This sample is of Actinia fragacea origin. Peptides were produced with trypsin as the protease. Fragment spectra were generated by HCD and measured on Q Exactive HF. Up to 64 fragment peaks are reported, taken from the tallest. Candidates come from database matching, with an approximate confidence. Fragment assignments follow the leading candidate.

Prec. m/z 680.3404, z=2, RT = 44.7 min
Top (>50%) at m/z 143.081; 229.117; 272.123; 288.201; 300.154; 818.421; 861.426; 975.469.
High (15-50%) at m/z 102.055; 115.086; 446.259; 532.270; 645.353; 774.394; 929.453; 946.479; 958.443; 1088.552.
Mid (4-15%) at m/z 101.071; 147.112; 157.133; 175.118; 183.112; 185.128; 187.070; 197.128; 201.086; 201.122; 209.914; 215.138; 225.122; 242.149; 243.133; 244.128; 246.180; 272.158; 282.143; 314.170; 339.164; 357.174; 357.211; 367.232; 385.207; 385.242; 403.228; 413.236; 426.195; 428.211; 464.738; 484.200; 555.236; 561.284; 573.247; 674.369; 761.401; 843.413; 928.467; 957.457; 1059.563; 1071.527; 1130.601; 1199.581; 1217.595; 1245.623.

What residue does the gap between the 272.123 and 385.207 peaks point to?
The gap comes to 113.084. The residue that fits is leucine or isoleucine (L/I), residue mass 113.084.

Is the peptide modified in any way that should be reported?
Negative.

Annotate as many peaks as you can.
- Imm-E, 102.055
- a2, 115.086
- b2, 143.081
- y1, 175.118
- internal AE, 201.086
- internal DL-CO, 201.122
- internal EL-CO, 215.138
- internal EL-H2O, 225.122
- internal DL, 229.117
- internal EL, 243.133
- a3, 244.128
- b3, 272.123
- y2, 288.201
- internal AEL, 314.170
- internal ELN-H2O, 339.164
- internal ELN, 357.174
- a4, 357.211
- b4, 385.207
- y3, 403.228
- internal AELN, 428.211
- y4, 532.270
- y5, 645.353
- y6, 774.394
- y7-H2O, 843.413
- y7, 861.426
- y8-NH3, 958.443
- y8, 975.469
- y9-NH3, 1071.527
- y9, 1088.552
- y10-H2O, 1199.581
- y10, 1217.595

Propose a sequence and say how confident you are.
AAELNSELEDLR
Match probability: 99%
Competing matches: none in contention